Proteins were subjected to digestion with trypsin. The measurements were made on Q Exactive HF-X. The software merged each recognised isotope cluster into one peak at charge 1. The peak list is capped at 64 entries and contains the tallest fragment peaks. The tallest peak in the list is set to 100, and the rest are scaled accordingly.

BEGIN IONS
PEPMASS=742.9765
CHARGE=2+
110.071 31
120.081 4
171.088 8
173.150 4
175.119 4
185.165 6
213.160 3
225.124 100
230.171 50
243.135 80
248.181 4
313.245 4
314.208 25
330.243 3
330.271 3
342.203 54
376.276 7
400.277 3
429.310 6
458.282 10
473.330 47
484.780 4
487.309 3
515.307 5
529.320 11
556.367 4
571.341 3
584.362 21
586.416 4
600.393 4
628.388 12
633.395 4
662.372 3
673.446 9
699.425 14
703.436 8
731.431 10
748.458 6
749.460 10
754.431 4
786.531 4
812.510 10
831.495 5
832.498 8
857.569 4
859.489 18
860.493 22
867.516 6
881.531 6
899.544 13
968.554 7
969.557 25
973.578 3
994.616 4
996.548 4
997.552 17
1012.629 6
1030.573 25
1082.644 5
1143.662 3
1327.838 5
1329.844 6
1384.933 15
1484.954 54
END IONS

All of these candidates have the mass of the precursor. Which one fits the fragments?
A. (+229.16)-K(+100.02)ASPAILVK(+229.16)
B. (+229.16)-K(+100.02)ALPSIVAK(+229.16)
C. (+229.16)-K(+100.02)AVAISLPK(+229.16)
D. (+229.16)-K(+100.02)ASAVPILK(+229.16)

Option C. Tally of matched b and y ions: 3 for A, 4 for B, 13 for C and 3 for D.

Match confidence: 90%
Assigned peaks:
ion	m/z
y(1)+	376.276
y(2)+	473.330
y(3)+	586.416
y(4)+	673.446
y(5)+	786.531
y(6)+	857.569
b(1)+	458.282
b(2)+	529.320
b(3)+	628.388
b(4)+	699.425
b(5)+	812.510
b(6)+	899.544
b(7)+	1012.629
b(6)-H2O+	881.531
b(7)-H2O+	994.616
a(3)+	600.393
precursor+	1484.954
tag ion	230.171